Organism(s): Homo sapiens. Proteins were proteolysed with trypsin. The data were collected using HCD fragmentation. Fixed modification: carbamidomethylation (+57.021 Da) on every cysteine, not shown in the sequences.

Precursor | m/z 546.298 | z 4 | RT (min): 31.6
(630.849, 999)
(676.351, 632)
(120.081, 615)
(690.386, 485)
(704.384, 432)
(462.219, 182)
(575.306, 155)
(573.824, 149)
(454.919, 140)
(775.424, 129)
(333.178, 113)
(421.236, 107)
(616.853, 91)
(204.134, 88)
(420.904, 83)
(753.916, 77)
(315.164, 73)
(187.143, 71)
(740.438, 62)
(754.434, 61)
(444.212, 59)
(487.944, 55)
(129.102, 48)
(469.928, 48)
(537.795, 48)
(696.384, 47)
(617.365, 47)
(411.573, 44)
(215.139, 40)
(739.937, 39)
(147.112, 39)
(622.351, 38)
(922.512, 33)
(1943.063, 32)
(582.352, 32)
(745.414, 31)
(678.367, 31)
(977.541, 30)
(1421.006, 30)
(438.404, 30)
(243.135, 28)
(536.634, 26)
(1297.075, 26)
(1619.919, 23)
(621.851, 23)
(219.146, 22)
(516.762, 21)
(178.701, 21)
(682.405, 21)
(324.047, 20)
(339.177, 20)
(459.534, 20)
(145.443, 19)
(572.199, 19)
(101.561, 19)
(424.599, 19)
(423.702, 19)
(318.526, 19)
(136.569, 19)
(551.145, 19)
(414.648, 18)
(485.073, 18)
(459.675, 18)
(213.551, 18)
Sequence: GRLSLHRTPAGNFVTLEEGK [good]
Monoisotopic mass: 2181.1654 Da
Matched intensity: 70%
Protein: Nicotinamide phosphoribosyltransferase (NAMPT, P43490)
Position in protein: 428-447
Measured neutral mass: 2181.163 Da
Order not fixed by the main ion series: G1-G11
Ion assignments: 147.11 [y1] | 204.13 [y2] | 333.18 [y3] | 462.22 [y4] | 575.31 [y5] | 676.35 [y6] | 775.42 [y7] | 573.82 [b11^2] | 630.85 [b12^2] | 420.90 [b12^3] | 704.38 [b13^2] | 469.93 [b13^3] | 753.92 [b14^2] | 536.63 [b15^3] | 129.10 [y1-H2O] | 315.16 [y3-H2O] | 444.21 [y4-H2O] | 621.85 [b12-H2O^2] | 745.41 [b14-NH3^2] | 187.14 [internal-TL-CO] | 215.14 [internal-TL] | 243.14 [internal-LE] | 120.08 [immonium F] | 421.24 [b12^3 isotope]